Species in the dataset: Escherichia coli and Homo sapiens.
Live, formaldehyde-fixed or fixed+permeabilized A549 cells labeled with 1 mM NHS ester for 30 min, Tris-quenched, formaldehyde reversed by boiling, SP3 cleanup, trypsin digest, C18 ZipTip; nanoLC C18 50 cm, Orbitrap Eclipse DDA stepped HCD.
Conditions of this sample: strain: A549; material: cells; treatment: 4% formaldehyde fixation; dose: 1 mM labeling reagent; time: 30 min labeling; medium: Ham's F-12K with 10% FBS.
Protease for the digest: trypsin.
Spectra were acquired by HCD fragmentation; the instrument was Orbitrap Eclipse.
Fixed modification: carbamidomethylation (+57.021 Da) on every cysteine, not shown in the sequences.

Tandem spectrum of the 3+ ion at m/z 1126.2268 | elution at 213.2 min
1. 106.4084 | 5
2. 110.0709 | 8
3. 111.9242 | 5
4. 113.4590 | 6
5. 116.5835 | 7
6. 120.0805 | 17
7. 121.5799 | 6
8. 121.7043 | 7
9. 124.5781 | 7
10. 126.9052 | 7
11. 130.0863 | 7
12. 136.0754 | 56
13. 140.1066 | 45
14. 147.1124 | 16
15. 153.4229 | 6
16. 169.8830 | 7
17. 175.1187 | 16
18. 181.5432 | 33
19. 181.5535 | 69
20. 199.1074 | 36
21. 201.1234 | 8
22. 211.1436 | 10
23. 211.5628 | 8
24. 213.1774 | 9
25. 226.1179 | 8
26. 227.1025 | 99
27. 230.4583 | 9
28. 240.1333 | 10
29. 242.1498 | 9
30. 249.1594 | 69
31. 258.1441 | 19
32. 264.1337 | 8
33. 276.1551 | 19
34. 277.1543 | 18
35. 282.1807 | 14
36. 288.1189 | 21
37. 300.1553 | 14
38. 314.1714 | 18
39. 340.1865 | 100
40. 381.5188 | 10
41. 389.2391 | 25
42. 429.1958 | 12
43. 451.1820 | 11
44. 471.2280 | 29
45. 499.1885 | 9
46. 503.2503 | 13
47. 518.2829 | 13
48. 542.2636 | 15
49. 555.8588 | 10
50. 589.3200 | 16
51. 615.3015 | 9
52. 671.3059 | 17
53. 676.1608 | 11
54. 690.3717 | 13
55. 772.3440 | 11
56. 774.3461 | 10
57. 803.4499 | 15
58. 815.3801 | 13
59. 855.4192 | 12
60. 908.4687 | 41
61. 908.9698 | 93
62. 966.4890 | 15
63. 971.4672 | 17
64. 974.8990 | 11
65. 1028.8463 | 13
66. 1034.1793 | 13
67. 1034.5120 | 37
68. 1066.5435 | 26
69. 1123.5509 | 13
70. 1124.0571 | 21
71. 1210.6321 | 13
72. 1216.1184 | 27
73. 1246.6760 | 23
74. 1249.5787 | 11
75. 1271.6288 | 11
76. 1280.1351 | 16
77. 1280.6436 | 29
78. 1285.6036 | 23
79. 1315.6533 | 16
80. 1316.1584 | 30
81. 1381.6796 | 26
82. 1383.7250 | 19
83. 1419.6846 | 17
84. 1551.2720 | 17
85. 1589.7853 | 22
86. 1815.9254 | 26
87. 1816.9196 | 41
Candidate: YLPELMAEK[+56.0262]DSLDPSFTHAMQLLTAEIEK
P(correct): 0.90
Could also be: nothing close
PTMs: propionylation on K9
Monoisotopic mass: 3375.6618 Da
Backbone bonds with an ion: 15 of 28
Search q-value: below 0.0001
Source protein: KH domain-containing, RNA-binding, signal transduction-associated protein 1 (KHDRBS1, Q07666)
Protein's organism: Homo sapiens
Precursor neutral mass: 3375.659 Da
Peak annotations: 110.0709 is imm. H; 120.0805 is imm. F; 130.0863 is y1-NH3; 136.0754 is imm. Y; 147.1124 is y1; 249.1594 is a2; 258.1441 is y2-H2O; 276.1551 is y2; 277.1543 is b2; 314.1714 is internal AEI; 340.1865 is internal LPE; 389.2391 is y3; 429.1958 is internal EK[+56.0262]D; 471.2280 is internal PELM; 503.2503 is b4; 518.2829 is y4; 542.2636 is internal PELMA; 589.3200 is y5; 671.3059 is internal PELMAE; 690.3717 is y6; 803.4499 is y7; 908.4687 is y16++; 1034.1793 is y27+++; 1034.5120 is y27+++ iso1; 1123.5509 is y20++; 1124.0571 is y20++ iso1; 1246.6760 is y11; 1271.6288 is y22-NH3++; 1280.1351 is y22++; 1280.6436 is y22++ iso1; 1315.6533 is y23++; 1316.1584 is y23++ iso1; 1383.7250 is y12; 1551.2720 is b27++; 1815.9254 is y16; 1816.9196 is y16 iso1